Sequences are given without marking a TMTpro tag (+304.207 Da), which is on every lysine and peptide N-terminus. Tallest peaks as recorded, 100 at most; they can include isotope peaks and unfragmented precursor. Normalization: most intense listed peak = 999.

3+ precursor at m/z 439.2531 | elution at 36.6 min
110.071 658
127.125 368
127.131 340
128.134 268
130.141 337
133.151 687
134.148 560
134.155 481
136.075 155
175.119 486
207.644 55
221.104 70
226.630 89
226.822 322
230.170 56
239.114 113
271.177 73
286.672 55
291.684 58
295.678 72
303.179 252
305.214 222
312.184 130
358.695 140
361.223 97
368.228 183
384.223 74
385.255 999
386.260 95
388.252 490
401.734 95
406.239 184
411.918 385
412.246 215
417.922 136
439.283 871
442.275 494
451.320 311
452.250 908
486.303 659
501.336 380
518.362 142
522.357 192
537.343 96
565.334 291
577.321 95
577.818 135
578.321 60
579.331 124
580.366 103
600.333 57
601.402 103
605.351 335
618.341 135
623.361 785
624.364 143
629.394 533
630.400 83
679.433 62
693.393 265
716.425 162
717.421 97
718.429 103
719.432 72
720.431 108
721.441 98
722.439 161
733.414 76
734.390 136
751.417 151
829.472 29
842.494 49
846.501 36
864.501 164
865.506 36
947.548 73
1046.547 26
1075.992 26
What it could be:
- M[Oxidation]LQHTPIR - confident, 99%
Modified residues: oxidation on M1; Monoisotopic mass: 1314.7403 Da; Precursor error: -2.1 ppm; Bonds covered: 6 of 7; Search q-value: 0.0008
Identified fragments: 110.071 -> imm. H; 127.125 -> reporter ion; 127.131 -> reporter ion; 128.134 -> reporter ion; 130.141 -> reporter ion; 133.151 -> reporter ion; 134.148 -> reporter ion; 134.155 -> reporter ion; 175.119 -> y1; 221.104 -> int HT-H2O; 239.114 -> int HT; 271.177 -> y2-NH3; 303.179 -> y5-H2O²⁺; 305.214 -> intact tag; 312.184 -> y5²⁺; 368.228 -> y3-NH3; 385.255 -> y3; 386.260 -> y3 isotope; 417.922 -> precursor-CH4SO³⁺; 452.250 -> b1; 486.303 -> y4; 501.336 -> b2-CH4SO; 537.343 -> a2; 565.334 -> b2; 605.351 -> y5-H2O; 623.361 -> y5; 624.364 -> y5 isotope; 629.394 -> b3-CH4SO; 630.400 -> b3-CH4SO isotope; 693.393 -> b3; 733.414 -> y6-H2O; 734.390 -> y6-NH3; 751.417 -> y6; 846.501 -> y7-H2O; 864.501 -> y7; 865.506 -> y7 isotope

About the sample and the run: Proteins were cut into peptides with trypsin. Instrument for these spectra: Orbitrap Fusion Lumos.